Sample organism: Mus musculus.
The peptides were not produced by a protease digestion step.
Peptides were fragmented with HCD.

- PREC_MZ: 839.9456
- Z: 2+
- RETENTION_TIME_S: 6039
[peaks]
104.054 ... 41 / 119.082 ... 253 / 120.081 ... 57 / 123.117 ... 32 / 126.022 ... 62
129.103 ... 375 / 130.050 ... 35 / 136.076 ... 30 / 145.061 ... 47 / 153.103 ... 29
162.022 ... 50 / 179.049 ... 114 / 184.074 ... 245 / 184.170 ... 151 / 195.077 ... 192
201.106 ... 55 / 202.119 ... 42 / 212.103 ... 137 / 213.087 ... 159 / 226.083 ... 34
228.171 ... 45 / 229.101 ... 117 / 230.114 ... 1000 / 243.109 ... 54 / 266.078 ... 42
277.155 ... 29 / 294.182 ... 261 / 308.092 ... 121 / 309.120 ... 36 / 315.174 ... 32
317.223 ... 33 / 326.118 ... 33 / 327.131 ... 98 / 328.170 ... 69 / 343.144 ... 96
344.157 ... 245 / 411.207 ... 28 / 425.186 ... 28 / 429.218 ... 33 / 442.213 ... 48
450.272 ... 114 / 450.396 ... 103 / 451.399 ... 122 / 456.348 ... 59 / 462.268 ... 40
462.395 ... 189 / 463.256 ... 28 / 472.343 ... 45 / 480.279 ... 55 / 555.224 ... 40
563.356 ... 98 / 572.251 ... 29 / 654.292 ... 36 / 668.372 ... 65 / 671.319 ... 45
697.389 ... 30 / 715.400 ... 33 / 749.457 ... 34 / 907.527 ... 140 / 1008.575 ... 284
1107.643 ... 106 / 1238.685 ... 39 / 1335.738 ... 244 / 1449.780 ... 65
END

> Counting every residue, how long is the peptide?
Length: 16 residues.

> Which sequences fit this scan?
TQNPMVTGTSVLGVKF (confident, 99%)

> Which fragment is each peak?
104.054 → imm(M)
120.081 → imm(F)
201.106 → int PM-CO
202.119 → a2
212.103 → b2-H2O
213.087 → b2-NH3
228.171 → int VK
229.101 → int PM
230.114 → b2
243.109 → int QN
277.155 → y2-NH3
294.182 → y2
327.131 → b3-NH3
328.170 → int PMV
343.144 → int NPM
344.157 → b3
429.218 → int PMVT
442.213 → int NPMV
450.272 → y4
555.224 → b5-NH3
563.356 → y5
572.251 → b5
654.292 → b6-NH3
668.372 → y13²⁺
671.319 → b6
749.457 → y7
907.527 → y9
1008.575 → y10
1107.643 → y11
1238.685 → y12
1335.738 → y13
1449.780 → y14

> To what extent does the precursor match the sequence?
Theory gives m/z 839.9453; the error is then +0.4 ppm.

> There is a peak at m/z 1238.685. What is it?
Identity of m/z 1238.685: y12 - the last 12 residues (MVTGTSVLGVKF), charge 1+.

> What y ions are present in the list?
y2, y4, y5, y7, y9, y10, y11, y12, y13 and y14.